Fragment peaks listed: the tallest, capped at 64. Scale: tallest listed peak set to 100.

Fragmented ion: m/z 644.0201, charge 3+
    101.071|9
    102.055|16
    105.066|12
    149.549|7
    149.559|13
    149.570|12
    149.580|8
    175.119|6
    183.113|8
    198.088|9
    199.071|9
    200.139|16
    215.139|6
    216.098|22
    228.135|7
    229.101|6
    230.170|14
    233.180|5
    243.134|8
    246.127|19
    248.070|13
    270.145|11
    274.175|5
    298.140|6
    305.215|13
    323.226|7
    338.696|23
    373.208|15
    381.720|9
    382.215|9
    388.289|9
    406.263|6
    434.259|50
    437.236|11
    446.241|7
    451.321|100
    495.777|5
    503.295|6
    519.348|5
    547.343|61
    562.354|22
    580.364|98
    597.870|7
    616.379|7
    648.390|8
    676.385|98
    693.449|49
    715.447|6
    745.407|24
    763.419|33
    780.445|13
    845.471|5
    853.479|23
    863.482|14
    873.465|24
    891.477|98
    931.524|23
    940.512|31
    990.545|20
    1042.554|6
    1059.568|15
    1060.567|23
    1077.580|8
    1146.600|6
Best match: (+304.21)-ELESQVSC(+57.02)LEK(+304.21), almost certain
Chemical formula: C70[13C]14H142N16[15N]4O28S; Bonds covered: 10 of 10; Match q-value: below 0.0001
Annotated peaks: y1 = 451.321, y2 = 580.364, b3 = 676.385, b5 = 891.477, b2 = 547.343, b1 = 434.259, y3 = 693.449, b4 = 763.419, y5 = 940.512, b5-H2O = 873.465, b4-H2O = 745.407, y4 = 853.479, y2-H2O = 562.354, int. SQ = 216.098, b6 = 990.545, immonium E = 102.055, int. QV-CO = 200.139, b7-H2O = 1059.568, a5 = 863.482, tag ion = 305.215, int. SC(+57.02) = 248.070, immonium Q = 101.071, int. SQ-H2O = 198.088, int. LE = 243.134, b7 = 1077.580, a3 = 648.390, int. QV = 228.135, int. LE-CO = 215.139, a1 = 406.263, a2 = 519.348

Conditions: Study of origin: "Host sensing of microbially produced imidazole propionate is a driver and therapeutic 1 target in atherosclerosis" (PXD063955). This one is from Mus musculus. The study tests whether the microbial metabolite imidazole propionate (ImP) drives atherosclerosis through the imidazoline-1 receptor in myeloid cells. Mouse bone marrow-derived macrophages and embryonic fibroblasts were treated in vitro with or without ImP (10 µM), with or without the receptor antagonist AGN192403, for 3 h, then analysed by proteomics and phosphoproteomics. Peptides were generated by digestion with trypsin. Acquired on Orbitrap Fusion with HCD.